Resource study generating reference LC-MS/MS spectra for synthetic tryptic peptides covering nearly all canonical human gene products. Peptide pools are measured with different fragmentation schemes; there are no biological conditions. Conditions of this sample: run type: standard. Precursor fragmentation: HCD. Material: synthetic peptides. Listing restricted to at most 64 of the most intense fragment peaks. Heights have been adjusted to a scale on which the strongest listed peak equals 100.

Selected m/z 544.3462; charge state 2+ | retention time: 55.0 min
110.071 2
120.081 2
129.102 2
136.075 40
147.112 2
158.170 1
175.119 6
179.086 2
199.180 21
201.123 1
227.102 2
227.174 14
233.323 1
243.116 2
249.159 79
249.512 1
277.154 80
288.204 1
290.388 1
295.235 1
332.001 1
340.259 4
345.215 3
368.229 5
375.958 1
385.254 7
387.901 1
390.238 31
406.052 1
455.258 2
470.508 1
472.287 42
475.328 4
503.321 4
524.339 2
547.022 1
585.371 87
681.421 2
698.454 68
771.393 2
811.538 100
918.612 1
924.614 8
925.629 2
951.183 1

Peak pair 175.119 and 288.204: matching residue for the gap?
Peak-to-peak difference 113.085; matches leucine or isoleucine (L/I), residue mass 113.084.

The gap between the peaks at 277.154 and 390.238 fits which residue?
The spacing of 113.084 matches leucine or isoleucine (L/I), whose residue mass is 113.084.

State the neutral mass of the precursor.
First m/z − 1.00728, then × 2: 1086.678 Da.

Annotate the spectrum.
811.538 = y7, 585.371 = y5, 277.154 = b2, 249.159 = a2, 698.454 = y6, 472.287 = y4, 136.075 = imm Y, 390.238 = b3, 199.180 = internal LL-CO, 227.174 = internal LL, 924.614 = y8, 385.254 = y3, 175.119 = y1, 368.229 = y3-NH3, 340.259 = internal LLI, 503.321 = b4, 475.328 = a4, 455.258 = y4-NH3, 681.421 = y6-NH3, 288.204 = y2, 201.123 = internal LS

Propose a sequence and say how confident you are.
YLLILSPLR - 99%

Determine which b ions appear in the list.
b2, b3 and b4.

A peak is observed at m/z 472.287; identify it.
m/z 472.287 = y4; the last 4 residues (SPLR), charge 1+.